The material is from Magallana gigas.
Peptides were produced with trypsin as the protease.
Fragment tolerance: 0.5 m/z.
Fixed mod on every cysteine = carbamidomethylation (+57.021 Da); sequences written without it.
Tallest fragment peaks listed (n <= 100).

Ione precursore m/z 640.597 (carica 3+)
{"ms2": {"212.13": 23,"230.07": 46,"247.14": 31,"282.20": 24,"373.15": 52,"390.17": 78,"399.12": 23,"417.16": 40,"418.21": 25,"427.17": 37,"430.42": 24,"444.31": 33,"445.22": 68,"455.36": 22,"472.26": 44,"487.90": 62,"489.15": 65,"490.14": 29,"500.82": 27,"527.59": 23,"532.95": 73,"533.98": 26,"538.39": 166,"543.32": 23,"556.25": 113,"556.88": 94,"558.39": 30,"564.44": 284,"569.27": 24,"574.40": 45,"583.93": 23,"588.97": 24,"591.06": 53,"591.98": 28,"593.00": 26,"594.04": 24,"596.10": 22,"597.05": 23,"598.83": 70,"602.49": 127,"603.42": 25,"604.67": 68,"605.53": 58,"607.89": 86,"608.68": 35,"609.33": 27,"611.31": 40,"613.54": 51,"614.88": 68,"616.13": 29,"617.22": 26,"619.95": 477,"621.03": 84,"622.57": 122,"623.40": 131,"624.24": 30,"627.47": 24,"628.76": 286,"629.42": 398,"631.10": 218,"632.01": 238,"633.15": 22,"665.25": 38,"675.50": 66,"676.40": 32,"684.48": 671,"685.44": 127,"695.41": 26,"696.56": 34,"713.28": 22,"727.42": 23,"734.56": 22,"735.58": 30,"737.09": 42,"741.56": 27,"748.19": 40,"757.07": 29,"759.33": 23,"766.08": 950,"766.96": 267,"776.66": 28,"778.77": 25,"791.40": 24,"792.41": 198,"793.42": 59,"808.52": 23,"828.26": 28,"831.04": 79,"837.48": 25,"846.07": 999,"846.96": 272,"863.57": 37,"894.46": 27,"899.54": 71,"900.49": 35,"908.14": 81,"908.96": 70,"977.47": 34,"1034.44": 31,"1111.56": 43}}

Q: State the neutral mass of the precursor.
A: 1918.769 Da, calculated as (m/z − 1.00728) × 3.

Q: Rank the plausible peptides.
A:
1. DNCYEYTDREYTYK (confidence 99%)

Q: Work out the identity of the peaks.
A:
mz,ion
846.07,y12^2
766.08,y11^2
684.48,y10^2
619.95,y9^2
564.44,y12^3
538.39,y8^2
602.49,y13^3
556.25,y4-H2O
390.17,b3
230.07,b2
574.40,y4

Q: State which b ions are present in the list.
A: b2 and b3.

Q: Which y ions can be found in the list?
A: y4, y8, y9, y10, y11, y12 and y13.